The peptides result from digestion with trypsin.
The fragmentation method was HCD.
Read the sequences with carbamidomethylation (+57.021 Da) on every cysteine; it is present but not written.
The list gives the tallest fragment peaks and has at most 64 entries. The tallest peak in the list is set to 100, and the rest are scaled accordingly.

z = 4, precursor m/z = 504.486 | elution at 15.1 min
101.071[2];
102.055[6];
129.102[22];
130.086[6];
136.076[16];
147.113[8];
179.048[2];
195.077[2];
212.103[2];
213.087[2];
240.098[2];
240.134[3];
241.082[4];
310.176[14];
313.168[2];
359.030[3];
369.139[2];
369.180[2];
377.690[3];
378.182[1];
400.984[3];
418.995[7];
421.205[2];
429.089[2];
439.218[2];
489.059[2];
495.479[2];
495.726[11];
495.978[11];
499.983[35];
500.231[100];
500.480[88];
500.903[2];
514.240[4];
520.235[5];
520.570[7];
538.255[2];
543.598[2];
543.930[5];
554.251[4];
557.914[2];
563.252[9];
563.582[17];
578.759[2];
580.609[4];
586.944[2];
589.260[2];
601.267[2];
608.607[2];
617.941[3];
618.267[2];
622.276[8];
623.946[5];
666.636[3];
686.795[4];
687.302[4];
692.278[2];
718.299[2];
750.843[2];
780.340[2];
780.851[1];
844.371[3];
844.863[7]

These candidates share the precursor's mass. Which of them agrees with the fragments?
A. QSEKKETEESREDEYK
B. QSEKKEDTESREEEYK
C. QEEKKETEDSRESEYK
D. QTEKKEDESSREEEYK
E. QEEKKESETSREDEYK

QEEKKESETSREDEYK, option E. Matches (b and y ions) = 4 for A, 4 for B, 8 for C, 6 for D and 11 for E.

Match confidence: almost certain, 99%
Marked peaks:
| m/z | ion |
|---|---|
| 147.113 | y1 |
| 310.176 | y2 |
| 439.218 | y3 |
| 554.251 | y4 |
| 514.240 | y8++ |
| 578.759 | y9++ |
| 622.276 | y10++ |
| 686.795 | y11++ |
| 750.843 | y12++ |
| 500.903 | y12+++ |
| 543.598 | y13+++ |
| 129.102 | y1-H2O |
| 130.086 | y1-NH3 |
| 421.205 | y3-H2O |
| 240.098 | b2-H2O |
| 241.082 | b2-NH3 |
| 369.139 | b3-H2O |
| 313.168 | b5-H2O++ |
| 377.690 | b6-H2O++ |
| 378.182 | b6-NH3++ |
| 780.340 | b13-NH3++ |
| 844.371 | b14-H2O++ |
| 844.863 | b14-NH3++ |
| 101.071 | a1 |
| 499.983 | precursor-H2O++++ |
| 500.231 | precursor-NH3++++ |
| 102.055 | immonium E |
| 136.076 | immonium Y |
| 500.480 | precursor-NH3++++ isotope |
| 687.302 | y11++ isotope |